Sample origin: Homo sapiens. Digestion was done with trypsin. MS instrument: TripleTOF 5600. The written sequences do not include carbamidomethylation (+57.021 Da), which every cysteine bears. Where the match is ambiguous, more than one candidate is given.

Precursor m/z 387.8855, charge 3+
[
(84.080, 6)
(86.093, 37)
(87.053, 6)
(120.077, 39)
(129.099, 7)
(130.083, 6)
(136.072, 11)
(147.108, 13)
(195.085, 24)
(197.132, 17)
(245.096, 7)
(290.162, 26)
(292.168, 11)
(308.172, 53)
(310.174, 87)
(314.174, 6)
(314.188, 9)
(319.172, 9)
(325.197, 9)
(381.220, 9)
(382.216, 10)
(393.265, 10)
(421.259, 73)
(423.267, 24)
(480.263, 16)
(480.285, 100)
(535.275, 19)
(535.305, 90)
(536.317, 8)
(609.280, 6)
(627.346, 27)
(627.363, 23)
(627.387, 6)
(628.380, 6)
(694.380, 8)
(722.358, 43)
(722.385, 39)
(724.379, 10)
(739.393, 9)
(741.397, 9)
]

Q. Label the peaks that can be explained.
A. 310.174 (y2 +YK) | 423.267 (y3 +I) | 480.285 (y4 +G) | 627.346 (y5 +F) | 314.174 (y5(2+)) | 741.397 (y6 +N) | 195.085 (b2 +HG) | 308.172 (b3 +L) | 421.259 (b4 +I) | 535.305 (b5 +N) | 739.393 (b7 +FG) | 292.168 (y2-18) | 724.379 (y6-17) | 290.162 (b3-18) | 722.358 (b7-17) | 393.265 (a4) | 382.216 (p-17(3+)) | 84.080 (immonium K-17)

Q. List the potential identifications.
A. HGLINFGIYK - 99%

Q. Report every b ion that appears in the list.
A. b2, b3, b4, b5 and b7.